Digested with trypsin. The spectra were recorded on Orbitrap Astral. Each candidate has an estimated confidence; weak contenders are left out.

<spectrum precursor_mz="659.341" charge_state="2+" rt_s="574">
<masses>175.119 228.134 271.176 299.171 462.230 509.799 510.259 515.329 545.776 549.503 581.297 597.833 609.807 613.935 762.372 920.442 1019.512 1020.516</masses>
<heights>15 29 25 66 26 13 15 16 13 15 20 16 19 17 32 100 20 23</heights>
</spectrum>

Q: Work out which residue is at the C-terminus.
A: R, arginine.

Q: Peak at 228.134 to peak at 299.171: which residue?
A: Subtraction gives 71.037, which matches the residue mass of alanine (A) (71.037).

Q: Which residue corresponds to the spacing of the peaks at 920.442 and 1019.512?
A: The two peaks differ by 99.070; this matches valine (V), residue mass 99.068.

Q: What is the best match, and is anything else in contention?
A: VGAAVGTGKDTGER
P(correct): 0.99
Lower-ranked matches: none close

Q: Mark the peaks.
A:
m/z 175.12: y1
m/z 228.13: b3
m/z 271.18: a4
m/z 299.17: b4
m/z 462.23: y4
m/z 510.26: y10^2
m/z 545.78: y11^2
m/z 581.30: y12^2
m/z 609.81: y13^2
m/z 762.37: y7
m/z 920.44: y9
m/z 1019.51: y10
m/z 1020.52: y10 isotope

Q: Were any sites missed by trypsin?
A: After K9; 1 in total.

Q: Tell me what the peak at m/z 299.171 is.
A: Peak m/z 299.171 -> b4: the first 4 residues (VGAA), charge 1+.